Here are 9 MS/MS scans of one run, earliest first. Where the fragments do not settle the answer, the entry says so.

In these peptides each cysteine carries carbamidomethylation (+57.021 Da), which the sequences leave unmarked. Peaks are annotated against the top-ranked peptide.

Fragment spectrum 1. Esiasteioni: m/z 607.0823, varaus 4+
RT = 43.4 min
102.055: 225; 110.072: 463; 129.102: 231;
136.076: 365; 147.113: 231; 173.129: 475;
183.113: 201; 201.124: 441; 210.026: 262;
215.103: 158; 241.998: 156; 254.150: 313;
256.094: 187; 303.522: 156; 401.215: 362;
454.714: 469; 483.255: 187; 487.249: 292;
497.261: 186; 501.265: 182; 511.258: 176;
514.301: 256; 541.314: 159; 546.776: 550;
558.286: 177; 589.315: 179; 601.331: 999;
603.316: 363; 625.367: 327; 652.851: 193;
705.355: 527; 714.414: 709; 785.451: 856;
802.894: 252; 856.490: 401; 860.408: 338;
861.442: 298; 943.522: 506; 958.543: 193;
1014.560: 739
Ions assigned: nothing assigned
Assignment: no peptide assigned
Observed mass: 2424.300 Da

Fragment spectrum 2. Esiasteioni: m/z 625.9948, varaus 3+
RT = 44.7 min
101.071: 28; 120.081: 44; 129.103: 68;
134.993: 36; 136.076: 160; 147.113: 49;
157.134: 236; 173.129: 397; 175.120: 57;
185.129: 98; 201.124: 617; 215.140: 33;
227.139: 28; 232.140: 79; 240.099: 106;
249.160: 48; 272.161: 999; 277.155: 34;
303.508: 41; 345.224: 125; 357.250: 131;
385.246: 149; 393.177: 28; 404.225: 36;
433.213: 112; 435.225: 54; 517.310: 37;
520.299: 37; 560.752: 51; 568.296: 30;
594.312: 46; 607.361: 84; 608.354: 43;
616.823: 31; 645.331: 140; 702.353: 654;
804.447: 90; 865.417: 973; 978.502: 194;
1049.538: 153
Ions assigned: y1 (175.120), b2-18 (240.099), y10^2+ (568.296), y5 (594.312), y7 (804.447)
Assignment: (ac)-TNLGVDVTTEPLPHANR, low
Observed mass: 1874.963 Da

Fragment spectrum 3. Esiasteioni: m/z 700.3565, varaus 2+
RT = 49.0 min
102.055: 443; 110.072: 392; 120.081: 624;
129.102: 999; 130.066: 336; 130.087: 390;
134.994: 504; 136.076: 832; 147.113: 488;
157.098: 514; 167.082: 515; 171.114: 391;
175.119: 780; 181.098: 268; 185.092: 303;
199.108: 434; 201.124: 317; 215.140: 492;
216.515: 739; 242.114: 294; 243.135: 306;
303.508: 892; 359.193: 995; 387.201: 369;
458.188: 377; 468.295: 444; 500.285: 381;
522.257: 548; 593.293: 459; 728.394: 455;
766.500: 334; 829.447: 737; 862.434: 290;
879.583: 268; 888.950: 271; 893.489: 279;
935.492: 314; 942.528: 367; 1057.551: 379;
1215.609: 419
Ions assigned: E immonium (102.055), a2 (157.098), b2-18 (167.082), y1 (175.119), b2 (185.092), b3 (242.114), y3 (387.201), b5 (458.188), y4 (500.285), y6 (728.394), y7 (829.447), y8 (942.528), y9 (1057.551), y11 (1215.609)
Assignment: (ac)-AAGTDLTVELPDR, fairly high
Mods: acetylation on the N-terminus
Monoisotopic mass: 1398.6991 Da
Error: -0.4 ppm
Backbone bonds with an ion: 9 of 12
Observed mass: 1398.698 Da

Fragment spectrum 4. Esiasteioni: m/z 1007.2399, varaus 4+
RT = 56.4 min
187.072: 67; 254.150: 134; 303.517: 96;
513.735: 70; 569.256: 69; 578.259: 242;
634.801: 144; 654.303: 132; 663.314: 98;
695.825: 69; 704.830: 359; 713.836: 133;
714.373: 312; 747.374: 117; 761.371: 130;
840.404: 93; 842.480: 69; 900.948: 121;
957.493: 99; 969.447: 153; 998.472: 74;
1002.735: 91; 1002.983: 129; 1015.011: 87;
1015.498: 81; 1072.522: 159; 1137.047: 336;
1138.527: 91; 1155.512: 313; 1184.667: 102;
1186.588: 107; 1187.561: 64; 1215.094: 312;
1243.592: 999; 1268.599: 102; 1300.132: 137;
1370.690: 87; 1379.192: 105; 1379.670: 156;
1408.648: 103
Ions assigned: int EG (187.072), b11^2+ (513.735), b12-18^2+ (569.256), b12^2+ (578.259), b13^2+ (634.801), b7 (654.303), b14^2+ (663.314), b15-18^2+ (704.830), b15^2+ (713.836), y6 (714.373), b16-18^2+ (761.371), b9 (840.404), y7 (842.480), y17^2+ (900.948), y18^2+ (957.493), b10 (969.447), p-17^4+ (1002.735), p-17^4+ 13C (1002.983), y19^2+ (1015.011), y20^2+ (1072.522), y21^2+ (1137.047), b12 (1155.512), y11 (1184.667), y22^2+ (1186.588), y23^2+ (1215.094), y24^2+ (1243.592), b13 (1268.599), y25^2+ (1300.132), y27^2+ (1379.192), b15-18 (1408.648)
Assignment: AAHAM(ox)GVSVEGELGTIGGVEDDLSVDEADASLAKPEEAIR selected as M+1, fairly high
Mods: oxidation on M5
Monoisotopic mass: 4023.9219 Da
Backbone bonds with an ion: 19 of 39
Observed mass: 4024.930 Da (M+1 peak)

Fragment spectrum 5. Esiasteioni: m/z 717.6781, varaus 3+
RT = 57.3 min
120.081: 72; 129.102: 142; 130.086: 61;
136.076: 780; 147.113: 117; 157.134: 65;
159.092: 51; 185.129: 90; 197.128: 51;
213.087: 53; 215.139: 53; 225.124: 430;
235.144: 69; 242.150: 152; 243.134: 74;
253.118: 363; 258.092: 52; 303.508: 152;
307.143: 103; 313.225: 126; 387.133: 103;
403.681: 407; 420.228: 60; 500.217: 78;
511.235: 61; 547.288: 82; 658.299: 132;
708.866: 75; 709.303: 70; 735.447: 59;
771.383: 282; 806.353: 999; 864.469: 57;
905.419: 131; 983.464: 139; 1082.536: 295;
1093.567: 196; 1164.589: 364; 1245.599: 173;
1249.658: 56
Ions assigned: F immonium (120.081), y1-18 (129.102), y1-17 (130.086), Y immonium (136.076), y1 (147.113), int VP (197.128), int PD (213.087), a2 (215.139), b2-18 (225.124), b2 (243.134), int PC (258.092), y2 (307.143), int PCE (387.133), y6^2+ (403.681), y3 (420.228), int PCEI (500.217), b4 (511.235), b5 (658.299), y5 (709.303), b6 (771.383), y6 (806.353), y7 (905.419), b8 (983.464), b9 (1082.536), b10 (1245.599)
Assignment: IEMHFLPDVYVPCEICK selected as M+1, high
Mods: only the fixed ones
Monoisotopic mass: 2149.0046 Da
Backbone bonds with an ion: 12 of 16
Observed mass: 2150.012 Da (M+1 peak)

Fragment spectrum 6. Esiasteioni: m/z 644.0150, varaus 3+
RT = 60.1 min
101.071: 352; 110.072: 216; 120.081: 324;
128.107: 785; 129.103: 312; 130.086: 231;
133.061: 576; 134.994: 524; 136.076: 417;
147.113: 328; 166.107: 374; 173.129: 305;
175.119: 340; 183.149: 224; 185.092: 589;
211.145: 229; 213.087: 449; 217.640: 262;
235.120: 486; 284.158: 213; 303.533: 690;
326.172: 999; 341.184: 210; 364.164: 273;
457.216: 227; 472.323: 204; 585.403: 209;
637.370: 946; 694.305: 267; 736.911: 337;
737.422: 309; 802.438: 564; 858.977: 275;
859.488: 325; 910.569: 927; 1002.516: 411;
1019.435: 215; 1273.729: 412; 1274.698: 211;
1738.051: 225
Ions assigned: Q immonium (101.071), H immonium (110.072), y1 (175.119), int PL-28 (183.149), a2 (185.092), int PL (211.145), b2 (213.087), int PH (235.120), b3 (326.172), int PHE (364.164), b4 (457.216), y4 (472.323), y5 (585.403), y11^2+ (637.370), y13^2+ (736.911), y14^2+ (802.438), y15^2+ (858.977), y8 (910.569), y11 (1273.729)
Assignment: DPLMAQPHEPDIIALLR selected as M+1, high
Mods: none
Monoisotopic mass: 1928.0190 Da
Backbone bonds with an ion: 8 of 16
Observed mass: 1929.023 Da (M+1 peak)

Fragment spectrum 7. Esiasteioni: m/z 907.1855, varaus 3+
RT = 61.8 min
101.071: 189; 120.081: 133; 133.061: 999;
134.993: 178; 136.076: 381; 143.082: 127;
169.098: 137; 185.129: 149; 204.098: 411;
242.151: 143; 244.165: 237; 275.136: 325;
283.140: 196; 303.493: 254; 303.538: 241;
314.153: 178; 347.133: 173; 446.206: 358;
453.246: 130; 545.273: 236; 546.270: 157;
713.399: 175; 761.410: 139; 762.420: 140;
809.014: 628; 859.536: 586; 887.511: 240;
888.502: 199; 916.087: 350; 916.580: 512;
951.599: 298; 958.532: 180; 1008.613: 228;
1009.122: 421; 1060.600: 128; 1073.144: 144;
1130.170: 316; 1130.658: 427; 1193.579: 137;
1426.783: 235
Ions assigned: Q immonium (101.071), b3-18 (314.153), y15^2+ (809.014), y16^2+ (859.536), y17^2+ (916.087), y17^2+ 13C (916.580), y18^2+ (951.599), y19^2+ (1009.122), y20^2+ (1073.144), y21^2+ (1130.658)
Assignment: MSIQDQN(deam)AITPQALINIRPVIAAIK, low; alternatively MSIQDQNAITPQALINIRPVIAAIK selected as M+1, very low; alternatively MSIQDQ(deam)NAITPQALINIRPVIAAIK, very low
The extra dalton could be deamidation or an isotope peak.
Observed mass: 2718.535 Da

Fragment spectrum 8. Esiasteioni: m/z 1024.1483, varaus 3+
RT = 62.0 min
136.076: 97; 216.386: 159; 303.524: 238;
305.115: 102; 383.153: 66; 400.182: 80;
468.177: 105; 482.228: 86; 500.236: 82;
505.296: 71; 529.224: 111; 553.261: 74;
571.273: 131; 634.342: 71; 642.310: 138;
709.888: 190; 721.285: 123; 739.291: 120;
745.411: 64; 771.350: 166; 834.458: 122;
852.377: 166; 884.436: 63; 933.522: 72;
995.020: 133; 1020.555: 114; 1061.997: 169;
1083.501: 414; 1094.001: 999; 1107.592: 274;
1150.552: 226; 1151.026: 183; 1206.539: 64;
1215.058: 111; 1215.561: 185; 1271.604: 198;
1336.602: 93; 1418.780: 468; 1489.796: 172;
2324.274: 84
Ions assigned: b5 (400.182), b6 (529.224), b7 (642.310), b8 (771.350), b9 (884.436)
Assignment: AAEGAELEIPAAMIESEIDSM(ox)LKDFESR selected as M+2, low; alternatively AAEGAELEIPAAM(ox)IESEIDSMLKDFESR selected as M+2, very low
These differ only in where the modification sits.
Observed mass: 3069.423 Da (M+2 peak)

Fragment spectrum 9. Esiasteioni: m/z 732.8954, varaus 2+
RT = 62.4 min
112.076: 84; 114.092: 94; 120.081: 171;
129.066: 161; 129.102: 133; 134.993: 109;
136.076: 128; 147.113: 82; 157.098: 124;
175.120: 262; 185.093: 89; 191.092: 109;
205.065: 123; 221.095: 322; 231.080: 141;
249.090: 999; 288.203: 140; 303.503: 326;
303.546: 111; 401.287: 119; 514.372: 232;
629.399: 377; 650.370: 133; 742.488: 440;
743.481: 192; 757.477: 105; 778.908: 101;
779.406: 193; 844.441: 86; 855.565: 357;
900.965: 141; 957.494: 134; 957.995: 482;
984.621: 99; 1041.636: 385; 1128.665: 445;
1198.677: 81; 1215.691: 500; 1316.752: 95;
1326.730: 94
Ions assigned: y1 (175.120), b2-64 (185.093), a2 (221.095), b2-18 (231.080), b2 (249.090), y2 (288.203), y3 (401.287), y4 (514.372), y5 (629.399), y12-17^2+ (650.370), y6 (742.488), y7 (855.565), y8 (984.621), y9 (1041.636), y10 (1128.665), y11-17 (1198.677), y11 (1215.691), y12 (1316.752)
Assignment: M(ox)TSSGEIIDLILR selected as M+1, high
Mods: oxidation on M1
Monoisotopic mass: 1462.7701 Da
Backbone bonds with an ion: 12 of 12
Observed mass: 1463.776 Da (M+1 peak)

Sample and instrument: Taxon: Cohnella sp. The sample: strain: 56 VKM B-36720; genome: JAZDQE000000000; material: culture supernatant (secretome); extract: in-gel tryptic digest. The proteins were cleaved with trypsin. The spectra come from Q Exactive HF, and fragmentation was by HCD.